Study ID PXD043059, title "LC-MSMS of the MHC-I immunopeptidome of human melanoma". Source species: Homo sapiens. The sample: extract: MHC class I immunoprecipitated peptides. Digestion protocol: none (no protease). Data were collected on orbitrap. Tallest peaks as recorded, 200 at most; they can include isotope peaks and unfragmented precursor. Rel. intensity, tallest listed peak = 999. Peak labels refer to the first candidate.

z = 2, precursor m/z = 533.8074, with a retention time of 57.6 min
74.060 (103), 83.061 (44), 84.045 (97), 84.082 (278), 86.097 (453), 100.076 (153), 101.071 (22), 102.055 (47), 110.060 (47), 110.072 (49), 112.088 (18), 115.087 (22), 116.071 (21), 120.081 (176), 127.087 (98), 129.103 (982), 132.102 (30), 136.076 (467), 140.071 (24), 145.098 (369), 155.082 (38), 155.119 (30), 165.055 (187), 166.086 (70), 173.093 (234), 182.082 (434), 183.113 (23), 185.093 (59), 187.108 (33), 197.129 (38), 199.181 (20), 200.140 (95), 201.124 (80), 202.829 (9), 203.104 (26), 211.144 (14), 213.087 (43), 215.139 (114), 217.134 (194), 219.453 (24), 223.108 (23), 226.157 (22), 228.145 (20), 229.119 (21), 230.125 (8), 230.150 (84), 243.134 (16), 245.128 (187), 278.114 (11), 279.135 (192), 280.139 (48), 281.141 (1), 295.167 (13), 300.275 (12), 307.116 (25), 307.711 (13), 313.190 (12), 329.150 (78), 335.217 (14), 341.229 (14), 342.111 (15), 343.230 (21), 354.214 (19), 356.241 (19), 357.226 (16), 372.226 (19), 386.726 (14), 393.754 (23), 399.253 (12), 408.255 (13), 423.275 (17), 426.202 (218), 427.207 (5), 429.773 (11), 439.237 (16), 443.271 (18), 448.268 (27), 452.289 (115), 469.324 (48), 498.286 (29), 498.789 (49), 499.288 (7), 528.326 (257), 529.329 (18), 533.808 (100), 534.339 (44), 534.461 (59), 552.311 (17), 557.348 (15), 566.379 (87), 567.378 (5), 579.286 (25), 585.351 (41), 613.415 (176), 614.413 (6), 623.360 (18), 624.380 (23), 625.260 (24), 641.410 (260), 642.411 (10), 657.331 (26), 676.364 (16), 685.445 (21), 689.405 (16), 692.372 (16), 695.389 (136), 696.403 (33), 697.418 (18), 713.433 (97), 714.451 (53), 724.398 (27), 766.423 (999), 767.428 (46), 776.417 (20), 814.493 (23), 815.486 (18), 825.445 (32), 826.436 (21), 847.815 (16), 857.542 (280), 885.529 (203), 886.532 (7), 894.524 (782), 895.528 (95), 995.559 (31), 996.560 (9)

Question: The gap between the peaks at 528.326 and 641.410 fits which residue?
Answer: Subtraction gives 113.084, which matches the residue mass of leucine or isoleucine (L/I) (113.084).

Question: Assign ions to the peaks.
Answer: immonium T = 74.060, immonium K-17 = 84.082, immonium L/I = 86.097, immonium R-17 = 112.088, immonium F = 120.081, immonium Y = 136.076, a2 = 145.098, b2-18 = 155.082, b2 = 173.093, y1 = 182.082, int. KA = 200.140, int. IP = 211.144, int. PF-28 = 217.134, int. AR = 228.145, int. TK = 230.150, int. PF = 245.128, y2 = 329.150, int. ARI = 341.229, b4-18 = 354.214, int. KAR = 356.241, b4 = 372.226, y3 = 426.202, y3 13C = 427.207, b8^2+ = 443.271, int. KARI = 469.324, y8^2+ = 498.286, b5 = 528.326, b5 13C = 529.329, precursor^2+ = 533.808, a6 = 613.415, a6 13C = 614.413, b6-17 = 624.380, b6 = 641.410, b6 13C = 642.411, y5 = 695.389, y6 = 766.423, y6 13C = 767.428, a8 = 857.542, b8 = 885.529, b8 13C = 886.532, y7 = 894.524, y7 13C = 895.528, y8 = 995.559, y8 13C = 996.560

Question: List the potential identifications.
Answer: ATKARIPFY (prob. 0.99)

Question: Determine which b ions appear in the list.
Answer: b2, b4, b5, b6 and b8.

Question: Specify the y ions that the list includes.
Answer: y1, y2, y3, y5, y6, y7 and y8.